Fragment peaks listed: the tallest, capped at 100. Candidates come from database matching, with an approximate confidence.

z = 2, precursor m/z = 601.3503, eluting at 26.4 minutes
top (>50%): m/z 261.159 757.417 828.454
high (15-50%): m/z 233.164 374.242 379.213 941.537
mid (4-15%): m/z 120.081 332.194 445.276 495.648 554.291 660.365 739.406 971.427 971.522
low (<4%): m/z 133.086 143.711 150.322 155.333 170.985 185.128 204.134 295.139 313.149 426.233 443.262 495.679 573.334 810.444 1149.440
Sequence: LFIAPSQLQGK
Probability correct: 0.99
Could also be: none
Mods: none | Chemical formula: C56H92N14O15 | Mass error: -0.5 ppm | Intensity explained: 93% | Backbone bonds with an ion: 8 of 10 | Taxon: Spironucleus salmonicida
Assigned peaks: b7 (757.417) | y8 (828.454) | b2 (261.159) | a2 (233.164) | y9 (941.537) | y7^2 (379.213) | b3 (374.242) | imm F (120.081) | y3 (332.194) | y6 (660.365) | b4 (445.276) | PSQLQ internal (554.291) | b7-18 (739.406) | y5 (573.334) | PSQL internal (426.233) | PSQ internal (313.149) | y8-18 (810.444) | PSQ-18 internal (295.139) | y2 (204.134) | IA internal (185.128)

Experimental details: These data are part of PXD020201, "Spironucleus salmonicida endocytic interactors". The sample is from Spironucleus salmonicida. Experimental condition: extract: native anti-HA co-immunoprecipitation eluate. Digested with trypsin. The mass spectrometer was Orbitrap Fusion Lumos.